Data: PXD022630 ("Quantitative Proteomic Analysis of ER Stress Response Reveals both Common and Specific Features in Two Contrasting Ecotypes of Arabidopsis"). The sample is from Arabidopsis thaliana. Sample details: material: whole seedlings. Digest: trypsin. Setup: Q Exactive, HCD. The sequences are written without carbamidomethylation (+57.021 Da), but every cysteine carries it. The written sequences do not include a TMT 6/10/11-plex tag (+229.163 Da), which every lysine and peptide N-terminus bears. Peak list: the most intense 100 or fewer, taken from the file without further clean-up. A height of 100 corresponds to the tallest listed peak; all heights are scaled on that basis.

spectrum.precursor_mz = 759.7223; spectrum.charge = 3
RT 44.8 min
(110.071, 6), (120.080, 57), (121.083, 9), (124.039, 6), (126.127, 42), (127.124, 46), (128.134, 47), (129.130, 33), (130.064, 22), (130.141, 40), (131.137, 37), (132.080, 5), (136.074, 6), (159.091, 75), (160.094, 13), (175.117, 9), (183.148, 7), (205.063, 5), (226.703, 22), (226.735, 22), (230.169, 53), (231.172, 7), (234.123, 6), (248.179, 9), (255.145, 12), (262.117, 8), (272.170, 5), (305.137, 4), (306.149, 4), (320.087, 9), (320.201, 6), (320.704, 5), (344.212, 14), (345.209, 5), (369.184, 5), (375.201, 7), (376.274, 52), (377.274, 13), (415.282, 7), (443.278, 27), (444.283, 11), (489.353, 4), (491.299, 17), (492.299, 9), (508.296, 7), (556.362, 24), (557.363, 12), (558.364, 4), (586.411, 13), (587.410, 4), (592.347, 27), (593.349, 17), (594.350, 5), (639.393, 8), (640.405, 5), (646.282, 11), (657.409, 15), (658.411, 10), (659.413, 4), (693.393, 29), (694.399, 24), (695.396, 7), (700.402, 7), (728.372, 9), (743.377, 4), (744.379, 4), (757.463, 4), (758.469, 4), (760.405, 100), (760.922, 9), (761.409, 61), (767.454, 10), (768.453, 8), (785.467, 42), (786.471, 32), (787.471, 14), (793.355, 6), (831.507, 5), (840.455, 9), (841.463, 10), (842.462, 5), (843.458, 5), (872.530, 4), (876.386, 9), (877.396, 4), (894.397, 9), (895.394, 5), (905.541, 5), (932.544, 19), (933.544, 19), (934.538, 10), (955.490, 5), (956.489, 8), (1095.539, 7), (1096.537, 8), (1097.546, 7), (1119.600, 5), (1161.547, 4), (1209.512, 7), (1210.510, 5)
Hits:
1. NVLTQFWGM(+15.99)DFTTDK - 99%
PTMs: oxidation on M9; Precursor mass error: -4.5 ppm; Taxon: Arabidopsis thaliana; Measured neutral mass: 2276.145 Da; Order taken from the database: W7-M9
Explained peaks: 376.274 is y1, 491.299 is y2, 592.347 is y3, 693.393 is y4, 840.455 is y5, 955.490 is y6, 344.212 is b1, 443.278 is b2, 556.362 is b3, 657.409 is b4, 785.467 is b5, 932.544 is b6, 1095.539 is y8-CH4SO, 639.393 is b4-H2O, 767.454 is b5-H2O, 415.282 is a2, 757.463 is a5, 205.063 is internal-GM(+15.99), 320.087 is internal-GM(+15.99)D, 120.080 is imm(F), 159.091 is imm(W), 230.169 is cleaved tag, 126.127 is reporter, 127.124 is reporter, 128.134 is reporter, 129.130 is reporter, 130.141 is reporter, 131.137 is reporter, 121.083 is imm(F) M+1, 160.094 is imm(W) M+1, 231.172 is cleaved tag M+1, 377.274 is y1 M+1, 444.283 is b2 M+1, 492.299 is y2 M+1, 557.363 is b3 M+1, 558.364 is b3 M+2, 593.349 is y3 M+1, 594.350 is y3 M+2, 640.405 is b4-H2O M+1, 658.411 is b4 M+1, 659.413 is b4 M+2, 694.399 is y4 M+1, 695.396 is y4 M+2, 758.469 is a5 M+1, 768.453 is b5-H2O M+1, 786.471 is b5 M+1, 787.471 is b5 M+2, 841.463 is y5 M+1, 842.462 is y5 M+2, 843.458 is y5 M+3, 933.544 is b6 M+1, 934.538 is b6 M+2, 1096.537 is y8-CH4SO M+1, 1097.546 is y8-CH4SO M+2